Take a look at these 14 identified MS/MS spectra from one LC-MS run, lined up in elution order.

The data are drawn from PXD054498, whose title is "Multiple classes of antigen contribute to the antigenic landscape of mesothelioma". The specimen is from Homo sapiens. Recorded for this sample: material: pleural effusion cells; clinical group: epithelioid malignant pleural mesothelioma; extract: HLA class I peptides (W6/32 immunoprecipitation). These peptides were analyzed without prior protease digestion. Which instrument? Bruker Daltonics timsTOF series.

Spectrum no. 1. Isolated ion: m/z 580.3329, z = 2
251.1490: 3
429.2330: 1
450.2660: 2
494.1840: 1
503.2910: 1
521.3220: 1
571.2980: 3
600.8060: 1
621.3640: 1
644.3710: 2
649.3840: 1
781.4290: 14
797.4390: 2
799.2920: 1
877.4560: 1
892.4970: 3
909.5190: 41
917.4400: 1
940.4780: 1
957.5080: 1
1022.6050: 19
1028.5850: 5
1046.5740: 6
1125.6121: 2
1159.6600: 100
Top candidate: HIKHRVQEL (99%)
Bonds covered: 6 of 8 | Protein's organism: Homo sapiens | Order not shown by the fragments: R5-Q7
Ions assigned:
644.3710  y5
781.4290  y6
909.5190  y7
1022.6050  y8
251.1490  b2
450.2660  b7(2+)
1028.5850  b8
892.4970  y7-NH3
503.2910  y8-NH3(2+)
1159.6600  parent
521.3220  int(KHRV)

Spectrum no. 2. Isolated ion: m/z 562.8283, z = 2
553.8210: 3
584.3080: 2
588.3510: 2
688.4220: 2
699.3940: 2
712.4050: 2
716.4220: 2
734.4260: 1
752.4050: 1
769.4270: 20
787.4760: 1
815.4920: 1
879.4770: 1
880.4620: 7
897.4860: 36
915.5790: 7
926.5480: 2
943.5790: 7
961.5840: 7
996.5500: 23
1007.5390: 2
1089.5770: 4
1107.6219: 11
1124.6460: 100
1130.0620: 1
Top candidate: KVQGKRFVY (99%)
Bonds covered: 6 of 8 | Protein's organism: Homo sapiens | Order not shown by the fragments: R6-V8
Ions assigned:
584.3080  y4
712.4050  y5
769.4270  y6
897.4860  y7
996.5500  y8
943.5790  b8
752.4050  y6-NH3
880.4620  y7-NH3
926.5480  b8-NH3
915.5790  a8
553.8210  parent-H2O(2+)
1124.6460  parent

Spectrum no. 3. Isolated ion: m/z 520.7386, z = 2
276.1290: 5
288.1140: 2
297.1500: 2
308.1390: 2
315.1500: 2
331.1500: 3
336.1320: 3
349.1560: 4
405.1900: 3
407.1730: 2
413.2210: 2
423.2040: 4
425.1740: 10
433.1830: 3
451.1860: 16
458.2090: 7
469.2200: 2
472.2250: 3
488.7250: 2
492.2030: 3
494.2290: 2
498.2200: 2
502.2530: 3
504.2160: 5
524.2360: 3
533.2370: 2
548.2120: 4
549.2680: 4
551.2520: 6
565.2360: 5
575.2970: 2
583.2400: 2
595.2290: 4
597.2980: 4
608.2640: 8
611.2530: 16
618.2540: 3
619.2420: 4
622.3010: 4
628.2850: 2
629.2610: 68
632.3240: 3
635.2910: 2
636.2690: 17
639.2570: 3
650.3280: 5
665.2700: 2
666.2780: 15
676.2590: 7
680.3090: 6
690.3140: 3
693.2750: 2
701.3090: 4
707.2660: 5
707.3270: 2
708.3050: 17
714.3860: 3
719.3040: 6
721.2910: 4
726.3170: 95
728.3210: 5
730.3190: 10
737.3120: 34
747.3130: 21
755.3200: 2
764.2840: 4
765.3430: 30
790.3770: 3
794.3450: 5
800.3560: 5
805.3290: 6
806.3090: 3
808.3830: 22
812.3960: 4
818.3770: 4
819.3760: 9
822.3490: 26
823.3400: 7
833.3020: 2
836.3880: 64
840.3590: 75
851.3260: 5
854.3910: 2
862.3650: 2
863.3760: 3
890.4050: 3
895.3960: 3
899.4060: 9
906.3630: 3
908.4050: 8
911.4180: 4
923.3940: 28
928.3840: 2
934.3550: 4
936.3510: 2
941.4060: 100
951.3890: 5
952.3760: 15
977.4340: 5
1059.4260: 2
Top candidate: VTNPHTDAW (99%)
Bonds covered: 8 of 8 | Protein's organism: Homo sapiens | Order not shown by the fragments: none
Ions assigned:
276.1290  y2
492.2030  y4
629.2610  y5
726.3170  y6
840.3590  y7
941.4060  y8
549.2680  b5
650.3280  b6
765.3430  b7
836.3880  b8
611.2530  y5-H2O
708.3050  y6-H2O
822.3490  y7-H2O
823.3400  y7-NH3
923.3940  y8-H2O
297.1500  b3-H2O
632.3240  b6-H2O
747.3130  b7-H2O
818.3770  b8-H2O
819.3760  b8-NH3
808.3830  a8
288.1140  int(TDA)
349.1560  int(NPH)
425.1740  int(HTDA)
451.1860  int(PHTD)

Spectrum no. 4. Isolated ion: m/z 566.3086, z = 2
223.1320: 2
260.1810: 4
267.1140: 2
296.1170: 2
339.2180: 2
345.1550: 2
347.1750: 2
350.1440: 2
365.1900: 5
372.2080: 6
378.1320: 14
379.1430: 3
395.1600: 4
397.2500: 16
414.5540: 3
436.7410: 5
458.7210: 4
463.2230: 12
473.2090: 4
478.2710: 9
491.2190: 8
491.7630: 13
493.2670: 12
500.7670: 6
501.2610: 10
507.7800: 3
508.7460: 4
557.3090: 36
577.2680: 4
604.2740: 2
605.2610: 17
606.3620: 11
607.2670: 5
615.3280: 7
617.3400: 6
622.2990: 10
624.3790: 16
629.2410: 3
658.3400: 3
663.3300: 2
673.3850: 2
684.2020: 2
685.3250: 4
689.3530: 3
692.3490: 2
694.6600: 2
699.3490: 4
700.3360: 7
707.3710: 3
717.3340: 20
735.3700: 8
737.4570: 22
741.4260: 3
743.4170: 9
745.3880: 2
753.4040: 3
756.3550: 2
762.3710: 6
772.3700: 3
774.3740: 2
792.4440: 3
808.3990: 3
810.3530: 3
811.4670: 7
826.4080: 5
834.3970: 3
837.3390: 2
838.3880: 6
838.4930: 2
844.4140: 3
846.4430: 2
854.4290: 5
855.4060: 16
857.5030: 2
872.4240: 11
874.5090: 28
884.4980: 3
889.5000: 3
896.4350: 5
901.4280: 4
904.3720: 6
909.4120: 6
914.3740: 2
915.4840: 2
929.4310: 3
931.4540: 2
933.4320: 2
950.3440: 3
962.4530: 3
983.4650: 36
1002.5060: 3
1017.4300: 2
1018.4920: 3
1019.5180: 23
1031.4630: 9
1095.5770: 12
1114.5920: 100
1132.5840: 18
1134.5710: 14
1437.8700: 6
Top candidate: QEHINIHKL (99%)
Bonds covered: 7 of 8 | Protein's organism: Homo sapiens | Order not shown by the fragments: Q1-E2
Ions assigned:
397.2500  y3
624.3790  y5
737.4570  y6
874.5090  y7
395.1600  b3
622.2990  b5
735.3700  b6
872.4240  b7
500.7670  b8(2+)
857.5030  y7-NH3
493.2670  y8-H2O(2+)
378.1320  b3-NH3
491.2190  b4-NH3
604.2740  b5-H2O
605.2610  b5-NH3
854.4290  b7-H2O
855.4060  b7-NH3
983.4650  b8-NH3
491.7630  b8-H2O(2+)
707.3710  a6
557.3090  parent-H2O(2+)
365.1900  int(HIN)
478.2710  int(HINI)

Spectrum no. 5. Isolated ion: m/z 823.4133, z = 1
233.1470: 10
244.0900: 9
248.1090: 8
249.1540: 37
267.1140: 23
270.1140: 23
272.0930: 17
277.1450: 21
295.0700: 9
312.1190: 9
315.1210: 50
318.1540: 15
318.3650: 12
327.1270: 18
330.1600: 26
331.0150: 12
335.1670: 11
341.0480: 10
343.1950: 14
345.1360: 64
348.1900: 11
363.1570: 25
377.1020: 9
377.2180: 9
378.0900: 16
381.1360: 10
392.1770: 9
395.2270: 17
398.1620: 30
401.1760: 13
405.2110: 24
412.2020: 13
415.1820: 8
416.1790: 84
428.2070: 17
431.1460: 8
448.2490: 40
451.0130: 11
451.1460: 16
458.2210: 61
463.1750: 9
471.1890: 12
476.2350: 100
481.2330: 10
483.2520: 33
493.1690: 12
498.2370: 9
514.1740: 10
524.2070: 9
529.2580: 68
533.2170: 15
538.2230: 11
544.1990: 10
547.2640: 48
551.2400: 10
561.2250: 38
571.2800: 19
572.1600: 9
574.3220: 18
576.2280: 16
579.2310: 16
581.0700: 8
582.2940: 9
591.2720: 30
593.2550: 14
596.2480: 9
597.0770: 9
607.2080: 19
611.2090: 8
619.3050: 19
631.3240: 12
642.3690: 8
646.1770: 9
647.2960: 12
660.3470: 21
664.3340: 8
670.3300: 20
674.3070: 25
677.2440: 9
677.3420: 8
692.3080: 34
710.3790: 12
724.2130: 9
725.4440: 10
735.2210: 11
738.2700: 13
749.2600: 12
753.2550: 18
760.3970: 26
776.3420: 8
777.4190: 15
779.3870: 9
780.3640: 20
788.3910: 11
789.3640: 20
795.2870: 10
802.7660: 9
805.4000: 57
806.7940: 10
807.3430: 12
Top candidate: YIAGADTI (99%)
Bonds covered: 7 of 7 | Protein's organism: Homo sapiens | Order not shown by the fragments: none
Ions assigned:
233.1470  y2
547.2640  y6
660.3470  y7
277.1450  b2
348.1900  b3
405.2110  b4
476.2350  b5
591.2720  b6
692.3080  b7
330.1600  y3-H2O
458.2210  y5-H2O
529.2580  y6-H2O
642.3690  y7-H2O
674.3070  b7-H2O
249.1540  a2
377.2180  a4
448.2490  a5
805.4000  parent-H2O
244.0900  int(GAD)
315.1210  int(AGAD)
345.1360  int(GADT)

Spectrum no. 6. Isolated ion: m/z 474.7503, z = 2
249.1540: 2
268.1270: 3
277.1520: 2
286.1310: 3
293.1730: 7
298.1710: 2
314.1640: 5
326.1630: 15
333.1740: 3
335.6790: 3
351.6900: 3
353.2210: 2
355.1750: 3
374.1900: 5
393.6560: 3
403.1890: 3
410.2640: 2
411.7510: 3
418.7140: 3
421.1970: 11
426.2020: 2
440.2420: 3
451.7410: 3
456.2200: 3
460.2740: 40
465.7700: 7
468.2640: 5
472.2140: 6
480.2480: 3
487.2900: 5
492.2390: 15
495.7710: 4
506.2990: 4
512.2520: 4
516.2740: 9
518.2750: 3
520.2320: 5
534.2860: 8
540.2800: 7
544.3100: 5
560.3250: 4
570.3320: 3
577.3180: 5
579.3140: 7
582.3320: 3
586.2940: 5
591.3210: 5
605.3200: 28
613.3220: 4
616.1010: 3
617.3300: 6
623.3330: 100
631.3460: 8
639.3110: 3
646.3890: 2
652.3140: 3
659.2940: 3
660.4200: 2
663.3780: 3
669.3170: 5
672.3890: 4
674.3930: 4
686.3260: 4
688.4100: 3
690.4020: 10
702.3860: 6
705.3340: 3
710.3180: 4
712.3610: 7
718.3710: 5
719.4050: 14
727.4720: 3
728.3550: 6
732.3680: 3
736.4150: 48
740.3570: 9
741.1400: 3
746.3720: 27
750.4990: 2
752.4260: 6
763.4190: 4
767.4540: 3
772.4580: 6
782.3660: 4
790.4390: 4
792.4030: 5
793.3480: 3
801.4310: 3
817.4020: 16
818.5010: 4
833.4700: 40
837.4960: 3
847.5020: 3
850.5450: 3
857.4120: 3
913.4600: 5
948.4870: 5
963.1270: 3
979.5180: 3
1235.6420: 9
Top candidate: DPLYKEAL (99%)
Bonds covered: 7 of 7 | Order not shown by the fragments: none
Ions assigned:
460.2740  y4
623.3330  y5
736.4150  y6
833.4700  y7
326.1630  b3
617.3300  b5
746.3720  b6
817.4020  b7
314.1640  y3-H2O
605.3200  y5-H2O
719.4050  y6-NH3
728.3550  b6-H2O
298.1710  a3
718.3710  a6
948.4870  parent
249.1540  int(LY-CO)
277.1520  int(LY)
492.2390  int(YKEA)
534.2860  int(LYKE)
631.3460  int(PLYKE)
702.3860  int(PLYKEA)

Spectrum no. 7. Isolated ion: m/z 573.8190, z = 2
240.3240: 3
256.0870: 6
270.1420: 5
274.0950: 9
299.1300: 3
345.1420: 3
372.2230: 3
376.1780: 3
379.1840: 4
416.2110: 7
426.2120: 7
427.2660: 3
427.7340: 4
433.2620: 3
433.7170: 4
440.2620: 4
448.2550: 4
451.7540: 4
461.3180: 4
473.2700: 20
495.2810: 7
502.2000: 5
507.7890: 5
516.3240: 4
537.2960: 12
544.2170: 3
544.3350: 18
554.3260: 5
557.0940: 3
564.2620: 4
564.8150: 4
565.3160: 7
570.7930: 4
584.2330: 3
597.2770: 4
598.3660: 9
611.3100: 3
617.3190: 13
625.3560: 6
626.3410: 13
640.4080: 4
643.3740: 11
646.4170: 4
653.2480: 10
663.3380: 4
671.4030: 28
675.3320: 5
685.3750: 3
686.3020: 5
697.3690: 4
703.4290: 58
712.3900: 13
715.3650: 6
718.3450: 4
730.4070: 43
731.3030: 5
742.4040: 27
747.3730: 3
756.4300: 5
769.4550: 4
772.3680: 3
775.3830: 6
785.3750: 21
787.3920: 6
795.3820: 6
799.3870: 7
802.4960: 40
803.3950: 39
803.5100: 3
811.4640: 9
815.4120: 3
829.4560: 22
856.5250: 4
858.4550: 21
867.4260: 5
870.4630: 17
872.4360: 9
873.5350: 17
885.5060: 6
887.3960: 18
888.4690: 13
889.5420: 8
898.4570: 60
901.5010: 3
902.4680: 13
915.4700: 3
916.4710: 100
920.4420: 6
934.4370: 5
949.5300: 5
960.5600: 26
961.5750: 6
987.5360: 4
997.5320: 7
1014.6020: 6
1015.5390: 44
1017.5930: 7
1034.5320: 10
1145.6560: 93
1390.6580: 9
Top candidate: GESAVGKSSLVL (99%)
Bonds covered: 8 of 11 | Order not shown by the fragments: G1-E2, K7-S9
Ions assigned:
646.4170  y6
703.4290  y7
802.4960  y8
873.5350  y9
960.5600  y10
274.0950  b3
345.1420  b4
803.3950  b9
916.4710  b10
1015.5390  b11
856.5250  y9-NH3
256.0870  b3-H2O
426.2120  b5-H2O
611.3100  b7-H2O
785.3750  b9-H2O
898.4570  b10-H2O
997.5320  b11-H2O
775.3830  a9
888.4690  a10
987.5360  a11
564.8150  parent-H2O(2+)
565.3160  parent-NH3(2+)
372.2230  int(VGKS)
803.5100  y8 iso1
961.5750  y10 iso1

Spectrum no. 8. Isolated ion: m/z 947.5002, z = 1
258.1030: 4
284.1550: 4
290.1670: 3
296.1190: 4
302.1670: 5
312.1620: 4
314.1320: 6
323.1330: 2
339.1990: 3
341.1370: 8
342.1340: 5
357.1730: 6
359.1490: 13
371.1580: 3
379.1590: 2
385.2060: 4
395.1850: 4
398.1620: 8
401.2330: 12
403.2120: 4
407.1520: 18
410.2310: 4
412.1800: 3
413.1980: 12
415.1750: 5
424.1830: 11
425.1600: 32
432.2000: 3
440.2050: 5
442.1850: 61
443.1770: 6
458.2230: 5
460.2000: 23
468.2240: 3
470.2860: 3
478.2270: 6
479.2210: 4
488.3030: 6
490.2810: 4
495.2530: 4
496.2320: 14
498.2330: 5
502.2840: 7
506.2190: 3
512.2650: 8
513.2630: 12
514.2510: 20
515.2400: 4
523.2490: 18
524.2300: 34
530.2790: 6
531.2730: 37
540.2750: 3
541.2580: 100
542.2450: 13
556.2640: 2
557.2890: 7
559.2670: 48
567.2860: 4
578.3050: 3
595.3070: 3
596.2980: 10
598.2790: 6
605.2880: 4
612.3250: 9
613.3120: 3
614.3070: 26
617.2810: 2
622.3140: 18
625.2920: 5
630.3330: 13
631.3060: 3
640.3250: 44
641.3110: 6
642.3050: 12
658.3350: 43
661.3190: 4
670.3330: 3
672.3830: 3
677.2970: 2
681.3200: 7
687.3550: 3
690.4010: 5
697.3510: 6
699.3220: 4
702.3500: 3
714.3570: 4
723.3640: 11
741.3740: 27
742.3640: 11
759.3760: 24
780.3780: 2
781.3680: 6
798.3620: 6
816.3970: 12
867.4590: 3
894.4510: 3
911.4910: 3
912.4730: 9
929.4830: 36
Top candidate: QETTVVTGL (99%)
Bonds covered: 7 of 8 | Protein's organism: Homo sapiens | Order not shown by the fragments: Q1-E2
Ions assigned:
290.1670  y3
488.3030  y5
690.4010  y7
258.1030  b2
359.1490  b3
460.2000  b4
559.2670  b5
658.3350  b6
759.3760  b7
816.3970  b8
470.2860  y5-H2O
672.3830  y7-H2O
442.1850  b4-H2O
443.1770  b4-NH3
541.2580  b5-H2O
542.2450  b5-NH3
640.3250  b6-H2O
641.3110  b6-NH3
741.3740  b7-H2O
742.3640  b7-NH3
432.2000  a4
531.2730  a5
630.3330  a6
929.4830  parent-H2O
284.1550  int(TTV-H2O)
302.1670  int(TTV)
401.2330  int(TTVV)

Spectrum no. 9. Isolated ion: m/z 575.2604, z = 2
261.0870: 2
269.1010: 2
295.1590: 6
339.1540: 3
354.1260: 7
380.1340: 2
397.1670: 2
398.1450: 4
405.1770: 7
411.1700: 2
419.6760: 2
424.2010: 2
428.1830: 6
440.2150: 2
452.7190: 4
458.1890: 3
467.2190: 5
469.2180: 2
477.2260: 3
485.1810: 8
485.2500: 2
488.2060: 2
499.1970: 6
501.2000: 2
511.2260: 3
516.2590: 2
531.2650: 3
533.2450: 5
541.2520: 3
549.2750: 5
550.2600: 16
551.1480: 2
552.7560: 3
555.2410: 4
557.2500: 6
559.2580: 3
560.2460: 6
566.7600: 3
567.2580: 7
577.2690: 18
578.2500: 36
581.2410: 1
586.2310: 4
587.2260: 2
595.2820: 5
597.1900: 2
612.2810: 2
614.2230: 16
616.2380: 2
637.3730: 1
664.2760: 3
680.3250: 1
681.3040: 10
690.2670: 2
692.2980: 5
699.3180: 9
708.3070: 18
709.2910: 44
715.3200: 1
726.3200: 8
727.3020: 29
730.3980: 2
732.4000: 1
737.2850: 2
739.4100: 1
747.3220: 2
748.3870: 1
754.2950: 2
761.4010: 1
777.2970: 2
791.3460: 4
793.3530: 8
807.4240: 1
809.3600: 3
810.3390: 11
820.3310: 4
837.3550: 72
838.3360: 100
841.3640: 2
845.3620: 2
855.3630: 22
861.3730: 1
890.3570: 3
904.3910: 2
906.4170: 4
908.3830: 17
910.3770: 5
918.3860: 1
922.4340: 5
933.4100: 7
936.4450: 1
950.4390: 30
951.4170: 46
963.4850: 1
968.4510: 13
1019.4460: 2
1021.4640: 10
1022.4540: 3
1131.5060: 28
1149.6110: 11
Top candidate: QLDTHMELY (99%)
Bonds covered: 8 of 8 | Protein's organism: Homo sapiens | Order not shown by the fragments: none
Ions assigned:
295.1590  y2
424.2010  y3
555.2410  y4
692.2980  y5
793.3530  y6
397.1670  y6(2+)
908.3830  y7
1021.4640  y8
511.2260  y8(2+)
595.2820  b5
726.3200  b6
855.3630  b7
428.1830  b7(2+)
968.4510  b8
890.3570  y7-H2O
339.1540  b3-H2O
440.2150  b4-H2O
577.2690  b5-H2O
578.2500  b5-NH3
708.3070  b6-H2O
709.2910  b6-NH3
837.3550  b7-H2O
838.3360  b7-NH3
419.6760  b7-NH3(2+)
950.4390  b8-H2O
951.4170  b8-NH3
566.7600  parent-NH3(2+)
261.0870  int(ME)
269.1010  int(HM)
380.1340  int(HME-H2O)
398.1450  int(HME)
467.2190  int(LDTH)
485.1810  int(DTHM)
499.1970  int(THME)
1022.4540  y8 iso1

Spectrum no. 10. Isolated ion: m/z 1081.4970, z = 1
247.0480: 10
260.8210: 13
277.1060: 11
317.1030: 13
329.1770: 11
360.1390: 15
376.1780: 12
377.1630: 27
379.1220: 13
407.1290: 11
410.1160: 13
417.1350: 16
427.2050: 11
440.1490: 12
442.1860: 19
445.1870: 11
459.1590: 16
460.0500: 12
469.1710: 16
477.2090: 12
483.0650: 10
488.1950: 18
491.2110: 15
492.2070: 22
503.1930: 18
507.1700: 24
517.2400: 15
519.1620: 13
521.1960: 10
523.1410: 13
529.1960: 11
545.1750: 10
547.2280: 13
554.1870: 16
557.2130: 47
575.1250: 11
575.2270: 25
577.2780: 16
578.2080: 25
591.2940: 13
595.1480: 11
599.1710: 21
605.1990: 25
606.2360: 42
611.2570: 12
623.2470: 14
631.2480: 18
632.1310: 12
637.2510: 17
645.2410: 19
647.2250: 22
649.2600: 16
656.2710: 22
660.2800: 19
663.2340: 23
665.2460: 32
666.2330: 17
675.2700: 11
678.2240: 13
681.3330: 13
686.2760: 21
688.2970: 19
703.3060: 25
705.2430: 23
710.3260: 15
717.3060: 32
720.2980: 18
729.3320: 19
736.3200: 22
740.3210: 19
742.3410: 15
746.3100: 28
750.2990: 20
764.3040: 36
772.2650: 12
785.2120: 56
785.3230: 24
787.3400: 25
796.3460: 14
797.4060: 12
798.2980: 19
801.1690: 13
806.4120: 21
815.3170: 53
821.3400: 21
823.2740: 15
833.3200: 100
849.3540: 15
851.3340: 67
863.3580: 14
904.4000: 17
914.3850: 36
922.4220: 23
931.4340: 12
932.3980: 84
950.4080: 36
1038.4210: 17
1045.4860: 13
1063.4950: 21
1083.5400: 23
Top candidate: FEVDDGTSVL (99%)
Bonds covered: 5 of 9 | Protein's organism: Homo sapiens | Order not shown by the fragments: F1-D4, G6-T7
Ions assigned:
591.2940  y6
491.2110  b4
606.2360  b5
764.3040  b7
851.3340  b8
950.4080  b9
645.2410  b6-H2O
833.3200  b8-H2O
932.3980  b9-H2O
736.3200  a7
1063.4950  parent-H2O

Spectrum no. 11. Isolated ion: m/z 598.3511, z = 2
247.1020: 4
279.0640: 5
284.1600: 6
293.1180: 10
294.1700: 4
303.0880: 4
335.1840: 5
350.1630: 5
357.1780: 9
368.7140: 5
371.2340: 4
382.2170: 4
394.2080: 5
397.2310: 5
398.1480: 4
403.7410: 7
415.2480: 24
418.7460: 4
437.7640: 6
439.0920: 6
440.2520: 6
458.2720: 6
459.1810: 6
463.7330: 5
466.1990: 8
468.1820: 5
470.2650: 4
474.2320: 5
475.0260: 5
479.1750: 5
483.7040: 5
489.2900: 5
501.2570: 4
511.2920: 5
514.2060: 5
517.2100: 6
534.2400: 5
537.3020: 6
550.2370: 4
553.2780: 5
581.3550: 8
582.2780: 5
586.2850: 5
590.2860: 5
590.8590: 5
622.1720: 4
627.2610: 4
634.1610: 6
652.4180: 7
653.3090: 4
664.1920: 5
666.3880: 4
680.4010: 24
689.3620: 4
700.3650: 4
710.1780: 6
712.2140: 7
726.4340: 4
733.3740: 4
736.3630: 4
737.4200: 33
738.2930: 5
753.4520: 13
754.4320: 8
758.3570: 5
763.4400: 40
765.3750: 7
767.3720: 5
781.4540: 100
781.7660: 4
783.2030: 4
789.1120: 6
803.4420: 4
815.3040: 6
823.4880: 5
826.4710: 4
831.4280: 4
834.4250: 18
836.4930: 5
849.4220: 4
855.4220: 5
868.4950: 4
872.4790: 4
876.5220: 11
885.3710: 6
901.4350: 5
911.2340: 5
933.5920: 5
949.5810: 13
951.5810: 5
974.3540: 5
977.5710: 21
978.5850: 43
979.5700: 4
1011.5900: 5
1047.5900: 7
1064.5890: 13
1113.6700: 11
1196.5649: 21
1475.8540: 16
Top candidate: AERLPLTPVSL (99%)
Bonds covered: 7 of 10 | Protein's organism: Homo sapiens | Order not shown by the fragments: A1-R3, P8-V9
Ions assigned:
415.2480  y4
726.4340  y7
357.1780  b3
470.2650  b4
284.1600  b5(2+)
680.4010  b6
781.4540  b7
977.5710  b9
489.2900  b9(2+)
1064.5890  b10
397.2310  y4-H2O
978.5850  y9-NH3
763.4400  b7-H2O
382.2170  b7-H2O(2+)
1047.5900  b10-NH3
753.4520  a7
949.5810  a9

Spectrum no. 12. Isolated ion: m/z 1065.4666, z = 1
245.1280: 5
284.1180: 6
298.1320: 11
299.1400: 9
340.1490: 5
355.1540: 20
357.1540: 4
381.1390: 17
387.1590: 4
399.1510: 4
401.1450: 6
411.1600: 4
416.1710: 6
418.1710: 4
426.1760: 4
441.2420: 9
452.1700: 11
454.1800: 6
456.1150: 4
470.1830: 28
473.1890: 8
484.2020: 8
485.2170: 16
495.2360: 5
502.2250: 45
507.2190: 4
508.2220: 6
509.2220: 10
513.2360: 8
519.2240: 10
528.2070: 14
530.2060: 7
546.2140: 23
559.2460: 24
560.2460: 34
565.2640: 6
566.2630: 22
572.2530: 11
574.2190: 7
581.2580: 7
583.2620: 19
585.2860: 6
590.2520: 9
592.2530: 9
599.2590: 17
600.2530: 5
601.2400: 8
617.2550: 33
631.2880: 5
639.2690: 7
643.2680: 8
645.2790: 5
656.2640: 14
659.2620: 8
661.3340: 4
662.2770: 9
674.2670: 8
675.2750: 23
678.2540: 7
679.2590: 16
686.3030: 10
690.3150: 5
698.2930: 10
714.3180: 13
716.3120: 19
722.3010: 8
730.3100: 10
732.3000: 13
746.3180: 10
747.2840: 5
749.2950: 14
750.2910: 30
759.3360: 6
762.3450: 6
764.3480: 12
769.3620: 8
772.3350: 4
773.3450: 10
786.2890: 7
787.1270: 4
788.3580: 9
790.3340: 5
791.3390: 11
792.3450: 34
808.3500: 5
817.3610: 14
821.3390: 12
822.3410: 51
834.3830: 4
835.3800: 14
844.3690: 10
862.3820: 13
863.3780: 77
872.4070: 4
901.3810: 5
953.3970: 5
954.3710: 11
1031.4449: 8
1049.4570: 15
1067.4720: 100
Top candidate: IMFDGPEAW (90%)
Bonds covered: 5 of 8 | Protein's organism: Homo sapiens | Order not shown by the fragments: I1-M2, P6-E7, A8-W9
Ions assigned:
502.2250  y4
559.2460  y5
674.2670  y6
821.3390  y7
245.1280  b2
507.2190  b4
790.3340  b7
387.1590  y3-H2O
484.2020  y4-H2O
656.2640  y6-H2O
643.2680  b6-H2O
772.3350  b7-H2O
762.3450  a7

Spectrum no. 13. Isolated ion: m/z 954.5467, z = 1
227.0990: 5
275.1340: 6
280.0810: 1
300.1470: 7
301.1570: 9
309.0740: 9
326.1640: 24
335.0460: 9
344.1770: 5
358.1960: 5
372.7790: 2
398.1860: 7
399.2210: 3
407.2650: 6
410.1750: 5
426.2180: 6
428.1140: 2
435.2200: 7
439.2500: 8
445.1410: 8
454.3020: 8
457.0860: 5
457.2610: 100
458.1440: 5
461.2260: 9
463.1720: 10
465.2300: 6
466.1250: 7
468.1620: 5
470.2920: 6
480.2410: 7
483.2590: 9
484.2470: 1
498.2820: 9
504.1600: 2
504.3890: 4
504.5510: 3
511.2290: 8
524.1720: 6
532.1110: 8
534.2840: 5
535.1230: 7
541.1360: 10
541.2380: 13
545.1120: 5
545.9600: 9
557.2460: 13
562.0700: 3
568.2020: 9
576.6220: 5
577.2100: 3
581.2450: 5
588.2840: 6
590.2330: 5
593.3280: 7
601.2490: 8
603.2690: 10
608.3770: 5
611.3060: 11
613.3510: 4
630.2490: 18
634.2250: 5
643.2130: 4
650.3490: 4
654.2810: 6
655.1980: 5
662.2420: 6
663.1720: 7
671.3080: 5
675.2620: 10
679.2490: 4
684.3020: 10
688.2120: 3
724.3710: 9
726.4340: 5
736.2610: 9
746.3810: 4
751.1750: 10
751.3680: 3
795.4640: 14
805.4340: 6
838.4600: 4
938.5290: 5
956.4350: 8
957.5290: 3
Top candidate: VELGVPEVL (99%)
Bonds covered: 4 of 8 | Protein's organism: Homo sapiens | Order not shown by the fragments: V1-E2, P6-L9
Ions assigned:
457.2610  y4
613.3510  y6
726.4340  y7
399.2210  b4
498.2820  b5
439.2500  y4-H2O
805.4340  b8-H2O
470.2920  a5
326.1640  int(VPE)

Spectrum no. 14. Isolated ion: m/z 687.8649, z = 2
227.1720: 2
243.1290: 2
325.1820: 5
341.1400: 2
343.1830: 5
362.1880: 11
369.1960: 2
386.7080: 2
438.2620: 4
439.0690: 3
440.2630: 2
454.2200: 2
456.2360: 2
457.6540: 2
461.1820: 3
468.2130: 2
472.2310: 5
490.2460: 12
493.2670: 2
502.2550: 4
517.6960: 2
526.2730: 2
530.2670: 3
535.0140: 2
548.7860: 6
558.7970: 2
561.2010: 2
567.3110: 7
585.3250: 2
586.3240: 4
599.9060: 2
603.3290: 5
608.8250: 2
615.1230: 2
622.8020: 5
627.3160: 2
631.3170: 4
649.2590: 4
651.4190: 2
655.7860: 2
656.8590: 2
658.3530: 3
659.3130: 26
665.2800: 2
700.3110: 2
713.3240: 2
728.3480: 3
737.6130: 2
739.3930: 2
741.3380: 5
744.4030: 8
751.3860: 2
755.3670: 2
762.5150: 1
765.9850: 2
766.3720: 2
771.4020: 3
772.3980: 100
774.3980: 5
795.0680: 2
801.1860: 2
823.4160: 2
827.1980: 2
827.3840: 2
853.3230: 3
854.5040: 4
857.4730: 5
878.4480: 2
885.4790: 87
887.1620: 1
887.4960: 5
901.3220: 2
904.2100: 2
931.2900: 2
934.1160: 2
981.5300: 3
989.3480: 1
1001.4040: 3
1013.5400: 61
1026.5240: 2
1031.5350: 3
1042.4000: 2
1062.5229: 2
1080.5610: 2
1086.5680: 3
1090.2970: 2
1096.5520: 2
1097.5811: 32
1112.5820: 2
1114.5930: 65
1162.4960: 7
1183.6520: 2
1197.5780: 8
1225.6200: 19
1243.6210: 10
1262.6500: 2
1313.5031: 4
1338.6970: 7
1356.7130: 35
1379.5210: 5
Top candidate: REIMEILQTEL (99%)
Bonds covered: 7 of 10 | Protein's organism: Homo sapiens | Order not shown by the fragments: R1-M4
Ions assigned:
362.1880  y3
490.2460  y4
603.3290  y5
530.2670  b4
659.3130  b5
772.3980  b6
386.7080  b6(2+)
885.4790  b7
1013.5400  b8
1114.5930  b9
1243.6210  b10
243.1290  y2-H2O
472.2310  y4-H2O
585.3250  y5-H2O
755.3670  b6-NH3
1096.5520  b9-H2O
548.7860  b9-H2O(2+)
1225.6200  b10-H2O
631.3170  a5
744.4030  a6
857.4730  a7
227.1720  int(IL)